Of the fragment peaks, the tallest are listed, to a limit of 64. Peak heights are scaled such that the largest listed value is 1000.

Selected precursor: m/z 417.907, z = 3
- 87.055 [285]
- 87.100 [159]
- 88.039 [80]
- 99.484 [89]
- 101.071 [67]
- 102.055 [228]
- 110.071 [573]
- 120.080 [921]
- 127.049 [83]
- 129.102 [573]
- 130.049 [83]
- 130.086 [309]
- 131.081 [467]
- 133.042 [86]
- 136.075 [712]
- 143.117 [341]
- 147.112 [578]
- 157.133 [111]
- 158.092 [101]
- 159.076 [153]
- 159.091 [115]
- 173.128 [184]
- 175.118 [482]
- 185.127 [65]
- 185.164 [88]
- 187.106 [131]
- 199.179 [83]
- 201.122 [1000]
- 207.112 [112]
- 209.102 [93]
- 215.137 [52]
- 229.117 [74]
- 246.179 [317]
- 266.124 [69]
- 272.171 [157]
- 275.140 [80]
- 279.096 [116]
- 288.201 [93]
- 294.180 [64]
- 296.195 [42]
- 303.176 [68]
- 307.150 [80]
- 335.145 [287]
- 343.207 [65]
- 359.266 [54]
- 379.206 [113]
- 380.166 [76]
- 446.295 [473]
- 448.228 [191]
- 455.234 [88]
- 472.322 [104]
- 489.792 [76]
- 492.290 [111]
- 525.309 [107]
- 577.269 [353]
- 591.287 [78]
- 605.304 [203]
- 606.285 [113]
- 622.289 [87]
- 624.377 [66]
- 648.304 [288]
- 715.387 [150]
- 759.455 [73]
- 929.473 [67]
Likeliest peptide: GGAH[+57.0215]LEALSLVK
Match confidence: 35%
Not ruled out: [+57.0215]-GGAHLEALSLVK, probability 35%; anything else, probability 30%
Too few site-determining ions to place the modification firmly.
Peak labels (best match):
- a2+, 87.055
- imm. E, 102.055
- imm. H, 110.071
- y1-H2O+, 129.102
- y1-NH3+, 130.086
- y1+, 147.112
- a3+, 158.092
- y4-NH3++, 215.137
- y2+, 246.179
- y3+, 359.266
- int AH[+57.0215]L, 379.206
- b4+, 380.166
- y4+, 446.295
- b6+, 622.289
- y7+, 759.455

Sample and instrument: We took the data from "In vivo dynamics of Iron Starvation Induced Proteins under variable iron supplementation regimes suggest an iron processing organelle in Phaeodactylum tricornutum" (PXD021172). Taxon: Phaeodactylum tricornutum. Sample details: material: cells. Enzyme: trypsin. Mass spectrometer used: Q Exactive Plus.